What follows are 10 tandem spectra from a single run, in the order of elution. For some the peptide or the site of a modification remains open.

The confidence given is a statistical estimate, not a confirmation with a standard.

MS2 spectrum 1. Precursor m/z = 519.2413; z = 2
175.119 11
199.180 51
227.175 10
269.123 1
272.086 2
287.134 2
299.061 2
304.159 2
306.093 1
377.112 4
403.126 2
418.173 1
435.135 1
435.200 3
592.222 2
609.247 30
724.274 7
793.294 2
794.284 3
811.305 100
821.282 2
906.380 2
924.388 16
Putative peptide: IISDC[Propionamide]MER
P(correct): 90%
Alternative assignments: none close
Mass error: -0.1 ppm
Share of listed intensity explained: 97%
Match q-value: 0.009
Stretches of unproven order: none
Annotation: y1 (175.12); y2 (304.16); y3 (435.20); y4 (609.25); y5 (724.27); y6 (811.31); y7 (924.39); b2 (227.18); y2-NH3 (287.13); y3-NH3 (418.17); y4-NH3 (592.22); y6-H2O (793.29); y6-NH3 (794.28); y7-H2O (906.38); a2 (199.18); int(C[Propionamide]M) (306.09); int(SDC[Propionamide]) (377.11); int(C[Propionamide]ME) (435.14)

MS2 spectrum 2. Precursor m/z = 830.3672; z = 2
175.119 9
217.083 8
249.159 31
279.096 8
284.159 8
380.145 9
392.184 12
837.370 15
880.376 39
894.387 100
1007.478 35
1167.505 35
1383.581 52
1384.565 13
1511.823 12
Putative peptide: IYDTC[Carbamidomethyl]IGC[Propionamide]TQC[Carbamidomethyl]VR
P(correct): 70%
Alternative assignments: other 30%
Annotation: y1 (175.12); y6 (837.37); y7 (894.39); y8 (1007.48); y9 (1167.51); y11 (1383.58); b3 (392.18); a2 (249.16); int(DT) (217.08); int(YD) (279.10); int(YDT) (380.15)

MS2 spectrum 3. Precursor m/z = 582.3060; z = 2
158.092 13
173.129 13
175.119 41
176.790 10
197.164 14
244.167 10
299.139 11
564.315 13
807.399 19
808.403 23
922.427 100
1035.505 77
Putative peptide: KLDGE[Carbamidomethyl]LFER
P(correct): 70%
Alternative assignments: other 30%
Annotation: y1 (175.12); y4 (564.32); y6 (807.40); y7 (922.43); y8 (1035.51); y1-NH3 (158.09)

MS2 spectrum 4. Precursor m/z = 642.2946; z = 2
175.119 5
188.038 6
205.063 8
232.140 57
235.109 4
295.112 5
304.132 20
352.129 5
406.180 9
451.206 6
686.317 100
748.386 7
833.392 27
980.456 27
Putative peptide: VGM[Oxidation]FFPNQN[Deamidated]GR
P(correct): 98%
Alternative assignments: none close
Mass error: -1.4 ppm
Share of listed intensity explained: 91%
Stretches of unproven order: V1-M3, P6-N9
Annotation: y1 (175.12); y2 (232.14); y6 (686.32); y7 (833.39); y8 (980.46); b3 (304.13); b4 (451.21); int(GM[Oxidation]) (205.06); int(M[Oxidation]F) (295.11); int(GM[Oxidation]F) (352.13)

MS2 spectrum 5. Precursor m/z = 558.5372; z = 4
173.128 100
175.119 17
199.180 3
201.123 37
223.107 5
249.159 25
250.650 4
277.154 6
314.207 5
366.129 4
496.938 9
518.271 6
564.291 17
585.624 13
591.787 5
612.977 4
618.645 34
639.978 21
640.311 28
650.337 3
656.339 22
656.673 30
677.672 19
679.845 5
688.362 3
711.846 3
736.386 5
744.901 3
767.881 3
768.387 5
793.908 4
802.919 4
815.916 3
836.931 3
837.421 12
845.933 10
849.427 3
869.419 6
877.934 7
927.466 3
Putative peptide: SLLYSDITRPGGNM[Oxidation]YTTR[Methyl]R
P(correct): 25%
Alternative assignments: other 75%
Annotation: y1 (175.12); y10 2+ (591.79); y13 3+ (518.27); y15 2+ (877.93); y15 3+ (585.62); y16 3+ (639.98); y17 3+ (677.67); b2 (201.12); b3 (314.21); y12-NH3 2+ (711.85); y13-NH3 2+ (768.39); y15-CH4SO 2+ (845.93); y15-NH3 2+ (869.42); a2 (173.13); int(LY-CO) (249.16); int(LY) (277.15); int(YSD) (366.13); y16 3+ iso1 (640.31)

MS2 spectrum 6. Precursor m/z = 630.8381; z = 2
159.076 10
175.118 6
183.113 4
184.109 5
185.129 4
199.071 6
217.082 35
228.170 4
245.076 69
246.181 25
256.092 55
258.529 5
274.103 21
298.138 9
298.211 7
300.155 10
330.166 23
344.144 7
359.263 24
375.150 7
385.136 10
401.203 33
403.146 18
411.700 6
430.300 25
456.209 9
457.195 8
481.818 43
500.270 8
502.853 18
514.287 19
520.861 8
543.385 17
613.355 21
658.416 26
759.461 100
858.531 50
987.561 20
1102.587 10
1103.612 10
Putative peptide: unknown

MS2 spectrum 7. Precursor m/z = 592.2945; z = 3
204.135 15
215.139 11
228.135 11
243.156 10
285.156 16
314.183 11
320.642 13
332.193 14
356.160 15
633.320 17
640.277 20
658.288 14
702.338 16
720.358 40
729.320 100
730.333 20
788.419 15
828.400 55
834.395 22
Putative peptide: M[Oxidation]QD[Dehydrated]AITAVINSSDVQGK
P(correct): 65%
Alternative assignments: M[Oxidation]QDAIT[Dehydrated]AVINSSDVQGK 20%; other 15%
The doubt is over which residue is modified.
Annotation for the leading candidate: y2 (204.14); y3 (332.19); y6 (633.32); y7 (720.36); y8 (834.40); b6 (658.29); b7 (729.32); b8 (828.40); y3-H2O (314.18); y7-H2O (702.34); b6-H2O (640.28); int(IT) (215.14); int(IN) (228.14); int(VQG) (285.16)

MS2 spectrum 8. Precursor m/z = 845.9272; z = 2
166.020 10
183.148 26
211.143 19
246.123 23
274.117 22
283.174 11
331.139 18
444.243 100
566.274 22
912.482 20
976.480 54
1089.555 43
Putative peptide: SWGGTIIGM[Oxidation]TNLPEAK
P(correct): 75%
Alternative assignments: SWGATVIGM[Oxidation]TNLPEAK 15%
The fragments do not clearly separate these candidates.
Annotation for the leading candidate: y4 (444.24); y9 (976.48); y10 (1089.56); b2 (274.12); b3 (331.14); a2 (246.12); int(LP-CO) (183.15); int(LP) (211.14)

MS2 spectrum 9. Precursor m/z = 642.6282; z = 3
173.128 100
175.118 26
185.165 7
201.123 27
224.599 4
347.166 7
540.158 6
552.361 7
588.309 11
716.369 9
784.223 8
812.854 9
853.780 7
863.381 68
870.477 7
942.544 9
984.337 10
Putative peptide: TVTGEDDEDLIQQIGDR with a sodium ion in place of a proton (+21.982 Da) (unlocalised)
P(correct): 40%
Alternative assignments: other 60%
Annotation: y1 (175.12); y3 (347.17); y5 (588.31); y6 (716.37); y14 2+ (812.85); y15 2+ (863.38); b2 (201.12); b9 (984.34); a2 (173.13)

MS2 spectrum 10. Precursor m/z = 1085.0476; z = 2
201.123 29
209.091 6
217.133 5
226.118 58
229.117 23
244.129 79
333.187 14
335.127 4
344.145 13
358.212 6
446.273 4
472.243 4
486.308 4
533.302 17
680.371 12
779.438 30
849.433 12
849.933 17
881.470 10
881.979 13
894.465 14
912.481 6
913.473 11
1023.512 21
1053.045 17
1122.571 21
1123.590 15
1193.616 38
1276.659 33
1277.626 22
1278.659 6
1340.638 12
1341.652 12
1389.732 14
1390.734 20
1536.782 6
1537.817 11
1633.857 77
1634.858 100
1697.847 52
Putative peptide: none found

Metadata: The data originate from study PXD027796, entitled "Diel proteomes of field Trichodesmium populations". Recorded for this sample: organism: Trichodesmium; material: colonies of mixed morphology; setting: open ocean surface, subtropical Atlantic; extract: SDS protein extract, tryptic digest. Cleavage enzyme: trypsin. Spectrometer: Q Exactive HF.